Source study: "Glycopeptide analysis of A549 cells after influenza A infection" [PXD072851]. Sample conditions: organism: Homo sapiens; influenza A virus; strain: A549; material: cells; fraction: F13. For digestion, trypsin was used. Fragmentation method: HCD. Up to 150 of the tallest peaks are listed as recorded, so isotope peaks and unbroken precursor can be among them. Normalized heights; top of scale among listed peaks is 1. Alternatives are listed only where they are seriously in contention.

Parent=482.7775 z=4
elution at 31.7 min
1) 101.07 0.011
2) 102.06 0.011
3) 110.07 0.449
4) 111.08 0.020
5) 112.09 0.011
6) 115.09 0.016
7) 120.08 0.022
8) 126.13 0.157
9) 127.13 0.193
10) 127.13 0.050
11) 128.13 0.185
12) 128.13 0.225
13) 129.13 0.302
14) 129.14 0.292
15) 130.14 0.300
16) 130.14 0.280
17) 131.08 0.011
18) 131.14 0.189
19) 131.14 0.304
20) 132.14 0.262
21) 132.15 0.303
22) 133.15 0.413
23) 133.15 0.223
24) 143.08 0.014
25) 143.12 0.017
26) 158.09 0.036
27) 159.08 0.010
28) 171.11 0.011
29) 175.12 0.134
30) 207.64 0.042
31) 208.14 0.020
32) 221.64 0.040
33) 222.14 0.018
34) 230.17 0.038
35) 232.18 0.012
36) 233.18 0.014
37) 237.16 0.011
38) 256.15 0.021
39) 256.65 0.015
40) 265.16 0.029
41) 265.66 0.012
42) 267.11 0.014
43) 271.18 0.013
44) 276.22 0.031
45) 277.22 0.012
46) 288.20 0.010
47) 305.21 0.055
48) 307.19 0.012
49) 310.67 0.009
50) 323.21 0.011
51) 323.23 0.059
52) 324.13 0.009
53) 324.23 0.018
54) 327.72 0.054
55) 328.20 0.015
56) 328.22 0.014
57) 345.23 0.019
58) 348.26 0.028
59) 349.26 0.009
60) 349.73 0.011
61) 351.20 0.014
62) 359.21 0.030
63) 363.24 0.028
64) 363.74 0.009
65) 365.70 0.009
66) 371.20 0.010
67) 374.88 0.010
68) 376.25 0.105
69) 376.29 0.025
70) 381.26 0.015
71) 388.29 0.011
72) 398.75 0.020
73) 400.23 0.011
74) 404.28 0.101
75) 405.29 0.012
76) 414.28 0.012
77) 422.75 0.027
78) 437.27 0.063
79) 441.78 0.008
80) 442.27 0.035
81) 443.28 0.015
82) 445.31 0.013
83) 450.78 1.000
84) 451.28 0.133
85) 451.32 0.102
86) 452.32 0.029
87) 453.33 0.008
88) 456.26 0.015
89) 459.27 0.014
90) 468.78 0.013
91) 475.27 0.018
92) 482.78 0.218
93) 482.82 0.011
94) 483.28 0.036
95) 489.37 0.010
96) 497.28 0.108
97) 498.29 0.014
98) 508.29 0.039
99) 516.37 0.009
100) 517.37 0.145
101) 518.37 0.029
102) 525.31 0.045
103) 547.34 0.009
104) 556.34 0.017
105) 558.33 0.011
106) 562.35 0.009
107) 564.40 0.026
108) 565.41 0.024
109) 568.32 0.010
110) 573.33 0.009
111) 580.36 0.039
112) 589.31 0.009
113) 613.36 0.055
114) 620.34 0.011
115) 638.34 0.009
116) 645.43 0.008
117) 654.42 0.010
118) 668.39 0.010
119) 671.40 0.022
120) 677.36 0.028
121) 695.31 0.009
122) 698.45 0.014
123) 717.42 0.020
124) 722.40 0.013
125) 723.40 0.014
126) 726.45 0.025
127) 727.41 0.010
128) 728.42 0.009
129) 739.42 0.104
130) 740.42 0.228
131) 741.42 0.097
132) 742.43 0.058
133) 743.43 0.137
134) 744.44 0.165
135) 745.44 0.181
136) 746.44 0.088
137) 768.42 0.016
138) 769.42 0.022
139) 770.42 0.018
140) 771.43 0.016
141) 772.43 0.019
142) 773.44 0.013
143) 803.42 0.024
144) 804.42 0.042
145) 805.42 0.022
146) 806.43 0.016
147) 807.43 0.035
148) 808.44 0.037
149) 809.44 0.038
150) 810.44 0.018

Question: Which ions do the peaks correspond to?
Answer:
  451.32 y1+ +K[+304.2071]
  580.36 y2+ +E
  717.42 y3+ +H
  359.21 y3++
  404.28 b1+ +[+304.2071]-V
  517.37 b2+ +L
  654.42 b3+ +H
  327.72 b3++
  363.24 b4++ +A
  398.75 b5++ +A
  562.35 y2-H2O+
  468.78 b7-H2O++
  376.29 a1+
  489.37 a2+
  324.13 internal-GEH
  102.06 Imm-E
  110.07 Imm-H
  305.21 cleaved tag
  126.13 reporter
  127.13 reporter
  127.13 reporter
  128.13 reporter
  128.13 reporter
  129.13 reporter
  129.14 reporter
  130.14 reporter
  130.14 reporter
  131.14 reporter
  131.14 reporter
  132.14 reporter
  132.15 reporter
  133.15 reporter
  133.15 reporter
  111.08 Imm-H 13C
  328.22 b3++ 13C
  363.74 b4++ 13C
  405.29 b1+ 13C
  452.32 y1+ 13C
  453.33 y1+ 13C2
  518.37 b2+ 13C

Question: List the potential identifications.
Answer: [+304.2071]-VLHAAASAGEHEK[+304.2071], 0.99

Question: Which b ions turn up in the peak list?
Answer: b1, b2, b3, b4 and b5.